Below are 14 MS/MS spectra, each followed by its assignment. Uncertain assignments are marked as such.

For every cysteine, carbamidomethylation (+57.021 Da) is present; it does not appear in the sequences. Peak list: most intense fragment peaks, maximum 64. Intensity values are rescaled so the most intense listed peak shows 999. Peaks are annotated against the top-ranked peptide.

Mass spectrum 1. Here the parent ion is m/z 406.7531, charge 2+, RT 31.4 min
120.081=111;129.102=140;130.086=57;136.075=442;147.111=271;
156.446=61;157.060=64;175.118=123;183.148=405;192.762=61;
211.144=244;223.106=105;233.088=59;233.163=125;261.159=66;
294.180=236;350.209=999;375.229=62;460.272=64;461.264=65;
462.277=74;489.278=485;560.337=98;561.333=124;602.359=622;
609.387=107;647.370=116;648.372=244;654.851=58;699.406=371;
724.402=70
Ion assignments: y1 = 175.118; a2 = 183.148; b2 = 211.144; y6++ = 350.209; y3 = 375.229; y4 = 489.278; y5 = 602.359; y6 = 699.406
Best hit: IPINVTR (confidence 70%) or LPLSNLR (confidence 25%)

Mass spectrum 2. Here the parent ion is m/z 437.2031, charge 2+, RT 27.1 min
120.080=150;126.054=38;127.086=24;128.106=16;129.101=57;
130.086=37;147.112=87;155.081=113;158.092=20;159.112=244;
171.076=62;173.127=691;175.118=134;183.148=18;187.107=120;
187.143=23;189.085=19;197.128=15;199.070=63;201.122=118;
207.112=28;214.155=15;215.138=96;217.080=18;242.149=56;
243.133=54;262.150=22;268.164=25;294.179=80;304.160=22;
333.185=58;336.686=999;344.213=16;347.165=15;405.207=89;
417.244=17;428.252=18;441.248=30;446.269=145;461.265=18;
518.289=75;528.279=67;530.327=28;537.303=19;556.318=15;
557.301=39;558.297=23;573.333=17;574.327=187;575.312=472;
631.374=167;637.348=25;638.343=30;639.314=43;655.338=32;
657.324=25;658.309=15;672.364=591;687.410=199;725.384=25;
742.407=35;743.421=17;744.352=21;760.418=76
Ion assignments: immonium F = 120.080; y1-H2O = 129.101; y1-NH3 = 130.086; y1 = 147.112; a2 = 189.085; b2-H2O = 199.070; b2 = 217.080; y2 = 294.179; y3 = 441.248; y4 = 528.279; y5-H2O = 639.314; y5 = 657.324; y6 = 744.352
Best hit: ESESFFK (confidence 90%)
Intensity explained: 11% | Backbone bonds with an ion: 6 of 6 | Protein's organism: Caenorhabditis elegans

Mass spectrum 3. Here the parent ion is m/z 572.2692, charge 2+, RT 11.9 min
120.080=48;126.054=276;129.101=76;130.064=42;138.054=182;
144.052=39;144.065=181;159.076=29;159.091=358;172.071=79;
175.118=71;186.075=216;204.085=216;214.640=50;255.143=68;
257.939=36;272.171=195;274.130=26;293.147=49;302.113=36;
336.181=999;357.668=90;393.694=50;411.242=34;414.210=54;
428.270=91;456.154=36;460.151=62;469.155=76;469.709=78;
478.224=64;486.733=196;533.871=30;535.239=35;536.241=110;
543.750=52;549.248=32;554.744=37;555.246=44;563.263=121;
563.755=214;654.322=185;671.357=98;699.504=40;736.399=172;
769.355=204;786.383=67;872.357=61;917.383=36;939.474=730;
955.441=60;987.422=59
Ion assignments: immonium W = 159.091; b2 = 172.071; y1 = 175.118; y2-NH3 = 255.143; y2 = 272.171; WD internal = 302.113; y6++ = 336.181; y7++ = 393.694; y3-NH3 = 411.242; y3 = 428.270; b4-NH3 = 456.154; y8-NH3++ = 478.224; y8++ = 486.733; y9-NH3++ = 535.239; y9++ = 543.750; p-H2O++ = 563.263; p-NH3++ = 563.755; y6-NH3 = 654.322; y6 = 671.357; y7-NH3 = 769.355; y7 = 786.383; b8 = 872.357; y8-NH3 = 955.441
Best hit: GNWDGGERPR (confidence 99%)
Intensity explained: 52% | Backbone bonds with an ion: 7 of 9 | Protein's organism: Caenorhabditis elegans

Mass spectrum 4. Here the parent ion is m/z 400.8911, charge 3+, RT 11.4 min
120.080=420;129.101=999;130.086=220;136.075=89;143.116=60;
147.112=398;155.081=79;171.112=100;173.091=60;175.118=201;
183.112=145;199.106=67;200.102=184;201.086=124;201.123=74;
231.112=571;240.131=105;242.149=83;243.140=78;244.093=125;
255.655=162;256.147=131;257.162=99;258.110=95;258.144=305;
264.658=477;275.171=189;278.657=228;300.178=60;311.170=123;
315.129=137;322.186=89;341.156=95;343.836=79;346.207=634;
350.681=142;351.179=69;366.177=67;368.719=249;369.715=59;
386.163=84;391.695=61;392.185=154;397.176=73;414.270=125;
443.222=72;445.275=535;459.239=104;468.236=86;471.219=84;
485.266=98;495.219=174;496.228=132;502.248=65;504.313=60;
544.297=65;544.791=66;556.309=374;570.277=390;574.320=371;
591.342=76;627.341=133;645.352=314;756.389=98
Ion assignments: y1-H2O = 129.101; y1-NH3 = 130.086; y1 = 147.112; b4++ = 243.140; y2-H2O = 257.162; y2-NH3 = 258.144; y2 = 275.171; b5++ = 278.657; NEA internal = 315.129; y3 = 346.207; NEAA internal = 386.163; KNEA internal = 443.222; y4 = 445.275; b4 = 485.266; y10++ = 544.297; b5 = 556.309; y5 = 574.320; b6 = 627.341; y6 = 645.352; b7 = 756.389
Best hit: LKNEAAEVAQK (confidence 99%)
Intensity explained: 47% | Backbone bonds with an ion: 8 of 10 | Protein's organism: Caenorhabditis elegans

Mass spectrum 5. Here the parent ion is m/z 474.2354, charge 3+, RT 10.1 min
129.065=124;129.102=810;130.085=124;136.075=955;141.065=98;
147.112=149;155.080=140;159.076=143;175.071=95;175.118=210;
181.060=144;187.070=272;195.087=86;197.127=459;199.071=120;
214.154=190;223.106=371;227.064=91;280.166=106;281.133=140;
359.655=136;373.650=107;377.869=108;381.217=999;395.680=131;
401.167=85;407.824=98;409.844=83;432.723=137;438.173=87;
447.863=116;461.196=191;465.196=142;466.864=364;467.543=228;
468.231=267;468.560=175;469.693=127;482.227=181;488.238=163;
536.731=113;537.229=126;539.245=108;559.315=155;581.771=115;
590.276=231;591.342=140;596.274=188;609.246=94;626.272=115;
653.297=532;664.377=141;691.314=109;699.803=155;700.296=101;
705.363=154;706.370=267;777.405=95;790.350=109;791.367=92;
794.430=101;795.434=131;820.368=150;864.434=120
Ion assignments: y1-H2O = 129.102; y1-NH3 = 130.085; y1 = 147.112; a2 = 214.154; y8++ = 432.723; p-H2O+++ = 468.231; p-NH3+++ = 468.560; y9-H2O++ = 488.238; b5-H2O = 539.245; y11++ = 590.276; y5 = 591.342; b6-H2O = 626.272; y6 = 706.370; y7 = 777.405; y8 = 864.434
Best hit: QIGEESADSQTKK (confidence 99%)
Intensity explained: 25% | Backbone bonds with an ion: 6 of 12 | Protein's organism: Caenorhabditis elegans

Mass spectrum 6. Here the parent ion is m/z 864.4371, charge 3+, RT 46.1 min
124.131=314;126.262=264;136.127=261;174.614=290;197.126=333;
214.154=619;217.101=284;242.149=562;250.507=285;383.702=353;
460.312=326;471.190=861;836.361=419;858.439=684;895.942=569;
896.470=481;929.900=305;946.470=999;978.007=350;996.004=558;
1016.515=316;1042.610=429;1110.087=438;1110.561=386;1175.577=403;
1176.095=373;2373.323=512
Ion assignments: a2 = 214.154; b2 = 242.149; y4 = 460.312; b4-NH3 = 471.190; p-H2O+++ = 858.439; y16++ = 895.942; y17++ = 946.470; y18++ = 996.004; y9 = 1042.610; y21++ = 1175.577
Best hit: QLMDIVTASSNNM[Oxidation]QPEKLDTLVK (confidence 90%)
Intensity explained: 50% | Backbone bonds with an ion: 6 of 22 | Protein's organism: Caenorhabditis elegans

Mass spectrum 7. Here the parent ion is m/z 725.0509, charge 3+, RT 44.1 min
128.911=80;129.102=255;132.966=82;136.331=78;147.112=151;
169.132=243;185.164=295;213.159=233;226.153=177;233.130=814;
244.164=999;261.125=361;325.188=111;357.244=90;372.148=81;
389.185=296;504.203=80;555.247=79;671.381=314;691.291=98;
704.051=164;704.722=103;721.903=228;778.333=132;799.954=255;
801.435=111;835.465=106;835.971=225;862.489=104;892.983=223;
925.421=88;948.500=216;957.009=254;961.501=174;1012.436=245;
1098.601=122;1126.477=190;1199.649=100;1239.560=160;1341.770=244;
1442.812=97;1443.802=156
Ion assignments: y1-H2O = 129.102; y1 = 147.112; y2-H2O = 226.153; a2 = 233.130; y2 = 244.164; b2 = 261.125; b3-CH4SO = 325.188; y3 = 357.244; QDAG internal = 372.148; b3 = 389.185; b4 = 504.203; y12++ = 671.381; y13++ = 721.903; y15++ = 799.954; y16++ = 835.465; y17++ = 892.983; y18-NH3++ = 948.500; y18++ = 957.009; y12 = 1341.770; y13 = 1442.812
Best hit: M[Oxidation]LQDAGVTPTSDKLLTEIPK (confidence 90%)
Intensity explained: 62% | Backbone bonds with an ion: 9 of 19 | Protein's organism: Caenorhabditis elegans

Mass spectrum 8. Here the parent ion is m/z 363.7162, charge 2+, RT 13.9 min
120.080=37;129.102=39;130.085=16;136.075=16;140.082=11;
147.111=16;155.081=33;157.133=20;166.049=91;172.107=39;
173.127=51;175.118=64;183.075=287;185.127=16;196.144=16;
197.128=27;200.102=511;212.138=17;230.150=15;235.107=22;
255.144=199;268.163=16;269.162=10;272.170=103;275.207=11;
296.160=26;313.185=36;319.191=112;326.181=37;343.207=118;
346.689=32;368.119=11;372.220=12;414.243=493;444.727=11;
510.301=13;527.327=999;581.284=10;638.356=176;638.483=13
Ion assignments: LA-CO internal = 157.133; a2 = 172.107; y1 = 175.118; b2-NH3 = 183.075; LA internal = 185.127; b2 = 200.102; y2-NH3 = 255.144; y2 = 272.170; b3-NH3 = 296.160; b3 = 313.185; y3-NH3 = 326.181; y3 = 343.207; y4 = 414.243; y5-NH3 = 510.301; y5 = 527.327; y6-NH3 = 638.356
Best hit: AQLAAPR (confidence 99%)
Intensity explained: 83% | Backbone bonds with an ion: 5 of 6 | Protein's organism: Caenorhabditis elegans

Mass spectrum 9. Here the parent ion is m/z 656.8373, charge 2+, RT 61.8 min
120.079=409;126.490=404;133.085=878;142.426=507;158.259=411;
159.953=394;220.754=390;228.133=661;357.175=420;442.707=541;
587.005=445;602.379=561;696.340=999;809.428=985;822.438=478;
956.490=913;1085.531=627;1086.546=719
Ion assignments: immonium F = 120.079; b2 = 228.133; b3 = 357.175; y5 = 696.340; y6 = 809.428; y7 = 956.490; y8 = 1085.531
Best hit: INEFLSWFTR (confidence 90%)
Intensity explained: 47% | Backbone bonds with an ion: 4 of 9 | Protein's organism: Caenorhabditis elegans

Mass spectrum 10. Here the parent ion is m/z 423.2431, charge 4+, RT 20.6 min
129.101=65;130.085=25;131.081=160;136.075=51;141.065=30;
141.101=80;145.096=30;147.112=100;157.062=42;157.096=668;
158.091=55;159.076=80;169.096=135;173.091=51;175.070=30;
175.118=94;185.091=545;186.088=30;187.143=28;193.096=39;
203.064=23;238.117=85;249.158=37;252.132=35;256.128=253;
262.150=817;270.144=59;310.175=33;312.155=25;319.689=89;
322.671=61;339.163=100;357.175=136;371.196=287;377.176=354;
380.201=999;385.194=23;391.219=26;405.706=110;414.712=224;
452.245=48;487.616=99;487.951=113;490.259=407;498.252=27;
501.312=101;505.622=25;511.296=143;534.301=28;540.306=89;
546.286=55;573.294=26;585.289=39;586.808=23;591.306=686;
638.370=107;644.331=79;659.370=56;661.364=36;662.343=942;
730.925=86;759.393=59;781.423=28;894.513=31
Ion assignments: a2 = 131.081; b2-H2O = 141.065; y1-NH3 = 158.091; b2 = 159.076; y1 = 175.118; y5++ = 319.689; y12+++ = 487.616; y12+++ iso1 = 487.951; y4 = 501.312; y13+++ = 511.296; y14+++ = 540.306; b11-NH3++ = 586.808; y5 = 638.370; y12++ = 730.925
Best hit: ASASQRPQLIHQVVR (confidence 90%)
Intensity explained: 13% | Backbone bonds with an ion: 6 of 14 | Protein's organism: Caenorhabditis elegans

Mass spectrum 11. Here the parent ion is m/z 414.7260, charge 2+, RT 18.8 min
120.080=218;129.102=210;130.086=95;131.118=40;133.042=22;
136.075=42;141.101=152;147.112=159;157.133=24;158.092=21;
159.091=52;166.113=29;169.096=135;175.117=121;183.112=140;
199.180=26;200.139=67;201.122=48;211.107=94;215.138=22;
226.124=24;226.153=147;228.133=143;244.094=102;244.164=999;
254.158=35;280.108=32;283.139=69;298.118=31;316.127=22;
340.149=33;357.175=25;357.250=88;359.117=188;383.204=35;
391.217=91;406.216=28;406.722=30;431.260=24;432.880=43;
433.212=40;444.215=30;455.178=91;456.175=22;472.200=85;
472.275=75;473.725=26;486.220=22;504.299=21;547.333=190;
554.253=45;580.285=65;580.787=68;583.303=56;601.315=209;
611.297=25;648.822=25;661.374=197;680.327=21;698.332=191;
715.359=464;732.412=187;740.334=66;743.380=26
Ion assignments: y1-H2O = 129.102; y1-NH3 = 130.086; y1 = 147.112; a2 = 200.139; b2-NH3 = 211.107; y2-H2O = 226.153; b2 = 228.133; y2 = 244.164; b3-NH3 = 340.149; b3 = 357.175; y3 = 357.250; NED internal = 359.117; p-NH3++ = 406.216; b4-NH3 = 455.178; b4 = 472.200; y4 = 472.275; y5-H2O = 583.303; y5 = 601.315; y6-NH3 = 698.332; y6 = 715.359
Best hit: LNEDIPK (confidence 99%)
Intensity explained: 56% | Backbone bonds with an ion: 6 of 6 | Protein's organism: Caenorhabditis elegans

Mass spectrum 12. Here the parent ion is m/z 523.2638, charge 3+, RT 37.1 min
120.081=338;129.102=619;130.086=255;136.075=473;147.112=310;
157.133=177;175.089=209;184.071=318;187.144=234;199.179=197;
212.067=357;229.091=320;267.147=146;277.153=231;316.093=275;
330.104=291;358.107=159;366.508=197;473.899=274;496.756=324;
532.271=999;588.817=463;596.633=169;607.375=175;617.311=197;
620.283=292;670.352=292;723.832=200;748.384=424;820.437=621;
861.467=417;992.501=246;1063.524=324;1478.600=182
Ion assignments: y1-H2O = 129.102; y1-NH3 = 130.086; immonium Y = 136.075; y1 = 147.112; b2-NH3 = 212.067; b2 = 229.091; YL internal = 277.153; y8++ = 496.756; y9++ = 532.271; y10++ = 588.817; y5 = 620.283; y11++ = 670.352; y6 = 748.384; y7 = 861.467; y8 = 992.501; y9 = 1063.524
Best hit: NNYLAMLKEQSEK (confidence 99%)
Intensity explained: 59% | Backbone bonds with an ion: 8 of 12 | Protein's organism: Caenorhabditis elegans

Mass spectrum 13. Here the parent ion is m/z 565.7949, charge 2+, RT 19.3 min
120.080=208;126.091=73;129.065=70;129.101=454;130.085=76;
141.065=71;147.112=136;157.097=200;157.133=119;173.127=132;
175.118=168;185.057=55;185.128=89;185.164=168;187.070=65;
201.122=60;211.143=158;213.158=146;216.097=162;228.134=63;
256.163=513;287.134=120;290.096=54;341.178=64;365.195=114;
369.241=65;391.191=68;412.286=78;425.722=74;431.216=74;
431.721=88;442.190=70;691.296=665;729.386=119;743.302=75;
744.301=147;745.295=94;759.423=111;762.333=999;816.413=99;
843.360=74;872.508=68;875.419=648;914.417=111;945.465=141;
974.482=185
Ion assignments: AG internal = 129.065; a2 = 129.101; b2 = 157.097; LA-CO internal = 157.133; y1 = 175.118; LA internal = 185.128; VL-CO internal = 185.164; VL internal = 213.158; b3 = 256.163; y3 = 391.191; y6 = 691.296; y7 = 762.333; y8 = 875.419; y9 = 974.482
Best hit: GVVLAGNEESR (confidence 99%)
Intensity explained: 59% | Backbone bonds with an ion: 6 of 10 | Protein's organism: Caenorhabditis elegans

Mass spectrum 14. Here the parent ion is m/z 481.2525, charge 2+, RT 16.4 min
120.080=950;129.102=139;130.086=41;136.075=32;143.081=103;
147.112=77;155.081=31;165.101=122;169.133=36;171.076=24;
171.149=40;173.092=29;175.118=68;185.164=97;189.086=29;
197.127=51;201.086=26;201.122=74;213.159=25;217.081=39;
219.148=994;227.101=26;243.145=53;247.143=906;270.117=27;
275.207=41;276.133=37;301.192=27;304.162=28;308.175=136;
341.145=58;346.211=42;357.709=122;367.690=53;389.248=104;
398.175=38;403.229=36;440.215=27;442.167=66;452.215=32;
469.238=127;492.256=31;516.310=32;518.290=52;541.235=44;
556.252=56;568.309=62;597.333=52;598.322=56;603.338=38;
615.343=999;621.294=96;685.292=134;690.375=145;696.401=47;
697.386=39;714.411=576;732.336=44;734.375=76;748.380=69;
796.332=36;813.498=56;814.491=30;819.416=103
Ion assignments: b2 = 143.081; y1 = 175.118; y2 = 304.162; b4-H2O = 341.145; y3 = 403.229; y4 = 516.310; y5 = 603.338; y6 = 690.375; y7 = 819.416
Best hit: AAESSLVER (confidence 90%)
Intensity explained: 8% | Backbone bonds with an ion: 7 of 8 | Protein's organism: Caenorhabditis elegans

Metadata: Source organism: Caenorhabditis elegans. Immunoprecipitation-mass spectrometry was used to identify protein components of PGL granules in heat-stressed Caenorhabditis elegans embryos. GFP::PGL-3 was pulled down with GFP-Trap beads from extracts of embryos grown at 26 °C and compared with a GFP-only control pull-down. Protease: trypsin. MS/MS on Orbitrap Exploris 480, fragmentation by HCD.